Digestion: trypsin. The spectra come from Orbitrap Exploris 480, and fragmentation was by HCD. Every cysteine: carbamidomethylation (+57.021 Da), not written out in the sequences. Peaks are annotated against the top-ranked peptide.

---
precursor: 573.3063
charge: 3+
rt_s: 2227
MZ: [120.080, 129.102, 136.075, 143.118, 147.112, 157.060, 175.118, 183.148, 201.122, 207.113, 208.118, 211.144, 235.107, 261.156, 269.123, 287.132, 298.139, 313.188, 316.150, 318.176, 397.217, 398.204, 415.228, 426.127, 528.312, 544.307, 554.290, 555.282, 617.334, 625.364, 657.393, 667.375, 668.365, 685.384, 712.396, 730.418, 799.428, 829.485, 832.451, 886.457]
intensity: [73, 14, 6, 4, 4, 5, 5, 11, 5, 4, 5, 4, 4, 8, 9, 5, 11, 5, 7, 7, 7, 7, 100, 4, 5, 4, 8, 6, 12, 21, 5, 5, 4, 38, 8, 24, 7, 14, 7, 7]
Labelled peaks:
147.112 → y1 +K
261.156 → y2 +N
318.176 → y3 +G
415.228 → y4 +P
208.118 → y4 2+
528.312 → y5 +I
625.364 → y6 +P
313.188 → y6 2+
712.396 → y7 +S
799.428 → y8 +S
886.457 → y9 +S
685.384 → b6
832.451 → b7 +F
129.102 → y1-H2O
397.217 → y4-H2O
398.204 → y4-NH3
554.290 → b5-H2O
667.375 → b6-H2O
668.365 → b6-NH3
657.393 → a6
183.148 → int(PI-CO)
207.113 → int(FS-CO)
211.144 → int(PI)
235.107 → int(FS)
269.123 → int(PGN)
120.080 → imm. F
Ranked matches:
  KNDTIIFSSSPIPGNK (almost certain)
Chemical formula: C76H124N20O25
Monoisotopic mass: 1716.9046 Da
Precursor error: -4.4 ppm
Explained intensity: 77%
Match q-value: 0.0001
Precursor neutral mass: 1716.897 Da